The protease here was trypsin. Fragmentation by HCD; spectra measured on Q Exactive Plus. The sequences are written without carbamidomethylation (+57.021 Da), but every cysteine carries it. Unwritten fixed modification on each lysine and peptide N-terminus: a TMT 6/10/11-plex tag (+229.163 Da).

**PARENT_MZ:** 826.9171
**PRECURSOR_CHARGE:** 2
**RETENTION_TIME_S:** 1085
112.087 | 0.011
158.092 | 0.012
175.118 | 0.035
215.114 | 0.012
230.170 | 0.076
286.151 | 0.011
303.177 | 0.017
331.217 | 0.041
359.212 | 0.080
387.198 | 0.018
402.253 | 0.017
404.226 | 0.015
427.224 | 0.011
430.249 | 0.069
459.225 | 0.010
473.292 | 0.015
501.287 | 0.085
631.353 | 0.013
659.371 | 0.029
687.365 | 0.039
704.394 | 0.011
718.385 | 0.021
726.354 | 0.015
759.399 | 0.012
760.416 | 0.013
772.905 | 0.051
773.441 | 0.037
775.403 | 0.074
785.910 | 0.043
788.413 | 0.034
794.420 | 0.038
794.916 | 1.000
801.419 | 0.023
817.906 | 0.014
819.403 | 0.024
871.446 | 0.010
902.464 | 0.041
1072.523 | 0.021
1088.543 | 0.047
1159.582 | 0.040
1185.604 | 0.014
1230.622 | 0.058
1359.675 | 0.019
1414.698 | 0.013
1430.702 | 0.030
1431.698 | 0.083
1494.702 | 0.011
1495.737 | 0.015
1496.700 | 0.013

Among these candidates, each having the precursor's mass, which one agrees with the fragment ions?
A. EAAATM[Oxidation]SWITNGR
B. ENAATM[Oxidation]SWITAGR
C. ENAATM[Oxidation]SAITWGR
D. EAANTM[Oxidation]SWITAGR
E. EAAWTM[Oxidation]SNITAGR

E, sequence EAAWTM[Oxidation]SNITAGR.

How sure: near certain, 99%
Annotated peaks: 794.916 -> prec-CH4SO²⁺, 501.287 -> b(3), 359.212 -> b(1), 230.170 -> tag ion, 430.249 -> b(2), 1230.622 -> y(12)-CH4SO, 1088.543 -> y(10)-CH4SO, 902.464 -> y(9)-CH4SO, 331.217 -> a(1), 1159.582 -> y(11)-CH4SO, 687.365 -> b(4), 175.118 -> y(1), 788.413 -> b(5), 659.371 -> a(4), 801.419 -> y(8)-CH4SO, 1072.523 -> b(8)-CH4SO, 718.385 -> y(7), 387.198 -> y(4)-NH3, 303.177 -> y(3), 402.253 -> a(2), 404.226 -> y(4), 473.292 -> a(3), 817.906 -> prec-H2O²⁺, 1185.604 -> b(9)-CH4SO, 631.353 -> y(6), 760.416 -> a(5), 158.092 -> y(1)-NH3, 215.114 -> y(2)-NH3, 112.087 -> Imm-R-NH3, 286.151 -> y(3)-NH3, 871.446 -> b(6)-CH4SO